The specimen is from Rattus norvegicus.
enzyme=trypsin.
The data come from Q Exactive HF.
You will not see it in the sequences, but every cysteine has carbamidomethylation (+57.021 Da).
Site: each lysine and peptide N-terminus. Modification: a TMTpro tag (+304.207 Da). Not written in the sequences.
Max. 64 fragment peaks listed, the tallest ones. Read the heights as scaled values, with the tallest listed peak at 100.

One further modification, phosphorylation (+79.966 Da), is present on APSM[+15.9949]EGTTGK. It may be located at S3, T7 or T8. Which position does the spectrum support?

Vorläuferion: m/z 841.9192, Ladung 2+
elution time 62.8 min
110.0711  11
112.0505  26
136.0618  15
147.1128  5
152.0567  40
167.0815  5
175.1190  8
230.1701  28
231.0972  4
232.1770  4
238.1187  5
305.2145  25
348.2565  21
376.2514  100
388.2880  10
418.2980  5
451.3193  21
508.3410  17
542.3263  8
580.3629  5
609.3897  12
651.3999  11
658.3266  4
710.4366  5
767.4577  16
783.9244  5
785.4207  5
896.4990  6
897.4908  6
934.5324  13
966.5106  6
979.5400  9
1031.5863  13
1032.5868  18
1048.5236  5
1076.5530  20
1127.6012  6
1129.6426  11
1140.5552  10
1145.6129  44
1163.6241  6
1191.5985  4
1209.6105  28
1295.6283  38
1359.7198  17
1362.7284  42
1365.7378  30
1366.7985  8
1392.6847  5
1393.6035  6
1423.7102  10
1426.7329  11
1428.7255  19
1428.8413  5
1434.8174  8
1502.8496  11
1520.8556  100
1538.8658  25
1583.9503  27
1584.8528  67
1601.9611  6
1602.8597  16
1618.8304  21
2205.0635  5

Localized to S3: APS[+79.9663]M[+15.9949]EGTTGK. Evidence: y(4) at 710.4366, y(5) at 767.4577 and y(6) at 896.4990. Fits S3. Does not fit T7. Evidence: y(3) at 609.3897, y(5) at 767.4577 and y(6) at 896.4990. Fits S3. Does not fit T8.

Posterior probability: 0.99
Labelled peaks:
ion	m/z
b(1)	376.2514
y(9)-H3PO4	1209.6105
intact tag	305.2145
a(1)	348.2565
y(1)	451.3193
y(2)	508.3410
y(5)	767.4577
y(3)	609.3897
y(7)-CH4SO	979.5400
b(3)-H3PO4	542.3263
y(6)	896.4990
y(4)	710.4366